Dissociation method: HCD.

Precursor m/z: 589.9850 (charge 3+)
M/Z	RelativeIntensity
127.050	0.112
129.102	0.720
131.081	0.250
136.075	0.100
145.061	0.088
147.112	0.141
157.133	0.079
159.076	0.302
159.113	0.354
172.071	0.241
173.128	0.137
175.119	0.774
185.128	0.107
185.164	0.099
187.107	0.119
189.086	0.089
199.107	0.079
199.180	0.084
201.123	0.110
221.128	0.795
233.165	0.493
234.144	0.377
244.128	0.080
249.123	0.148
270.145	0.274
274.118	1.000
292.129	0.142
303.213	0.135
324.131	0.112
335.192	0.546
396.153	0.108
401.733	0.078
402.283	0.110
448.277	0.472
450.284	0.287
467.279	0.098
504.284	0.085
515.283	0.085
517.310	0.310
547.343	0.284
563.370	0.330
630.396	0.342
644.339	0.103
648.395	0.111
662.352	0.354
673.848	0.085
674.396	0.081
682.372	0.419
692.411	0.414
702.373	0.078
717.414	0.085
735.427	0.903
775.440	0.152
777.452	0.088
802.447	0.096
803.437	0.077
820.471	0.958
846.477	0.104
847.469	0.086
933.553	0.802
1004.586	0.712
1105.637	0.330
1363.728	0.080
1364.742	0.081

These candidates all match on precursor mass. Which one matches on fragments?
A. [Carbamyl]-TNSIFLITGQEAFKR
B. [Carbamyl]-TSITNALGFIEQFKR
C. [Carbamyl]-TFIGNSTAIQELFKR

C fits best. Looking at matched b and y ions, we get 4 for A, 5 for B and 14 for C.

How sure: confident, 99%
Annotated peaks: b2-H2O at 274.118, y6 at 820.471, y7 at 933.553, y1 at 175.119, y8 at 1004.586, y12^2 at 682.372, y5 at 692.411, y9 at 1105.637, y4 at 563.370, y3 at 450.284, internal GN at 172.071, b2 at 292.129, y2 at 303.213, internal AI at 185.128, y7^2 at 467.279, y6-H2O at 802.447, internal ST at 189.086, b1 at 145.061, y12-NH3^2 at 673.848, y5-H2O at 674.396, y12 iso1 at 1364.742, y12 at 1363.728, internal AI-CO at 157.133, y6-H2O^2 at 401.733, y6-NH3 at 803.437
Likely co-fragmented peptide: ASLDKFLASVSTVLTSK/3 at m/z 589.67, with y1 at 147.112, b2 at 159.076, y2 at 234.144, y3 at 335.192, y4 at 448.277, b5 at 515.283, y5 at 547.343, y6 at 648.395, b6 at 662.352, y7 at 735.427, b7 at 775.440, b8 at 846.477